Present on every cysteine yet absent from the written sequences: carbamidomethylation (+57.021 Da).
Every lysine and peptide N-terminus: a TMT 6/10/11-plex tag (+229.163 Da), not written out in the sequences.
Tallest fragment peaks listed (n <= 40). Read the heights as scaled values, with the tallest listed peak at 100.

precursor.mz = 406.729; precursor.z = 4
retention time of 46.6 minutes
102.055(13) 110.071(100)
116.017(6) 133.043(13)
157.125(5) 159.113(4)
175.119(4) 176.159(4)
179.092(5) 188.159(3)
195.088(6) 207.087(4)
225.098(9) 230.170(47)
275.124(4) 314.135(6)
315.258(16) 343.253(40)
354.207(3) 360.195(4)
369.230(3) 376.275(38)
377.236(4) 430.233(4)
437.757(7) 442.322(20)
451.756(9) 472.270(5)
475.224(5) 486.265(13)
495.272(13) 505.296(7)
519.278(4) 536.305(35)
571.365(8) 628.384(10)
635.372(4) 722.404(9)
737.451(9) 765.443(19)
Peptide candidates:
1) IVEGHHSVCK 99%
Mods: only the fixed ones
Calculated monoisotopic mass: 1622.8968 Da
Explained intensity: 85%
Bond coverage: 9 of 9
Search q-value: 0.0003
Taxon: Felis catus
Neutral mass: 1622.887 Da
Stretches of unproven order: none
Identified fragments:
m/z 102.055: Imm-E
m/z 110.071: Imm-H
m/z 133.043: Imm-C(cam)
m/z 195.088: internal GH
m/z 207.087: internal HS-H2O
m/z 225.098: internal HS
m/z 230.170: whole tag
m/z 275.124: internal HH
m/z 315.258: a1
m/z 343.253: b1
m/z 376.275: y1
m/z 430.233: y5^2
m/z 442.322: b2
m/z 451.756: b6^2
m/z 486.265: b7-H2O^2
m/z 495.272: b7^2
m/z 519.278: y2-NH3
m/z 536.305: y2
m/z 571.365: b3
m/z 628.384: b4
m/z 635.372: y3
m/z 722.404: y4
m/z 737.451: a5
m/z 765.443: b5

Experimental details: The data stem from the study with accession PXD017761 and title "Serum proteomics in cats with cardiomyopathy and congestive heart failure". The sample derives from Felis catus. Enzymatic digestion was performed using trypsin. The mass spectrometer was Q Exactive.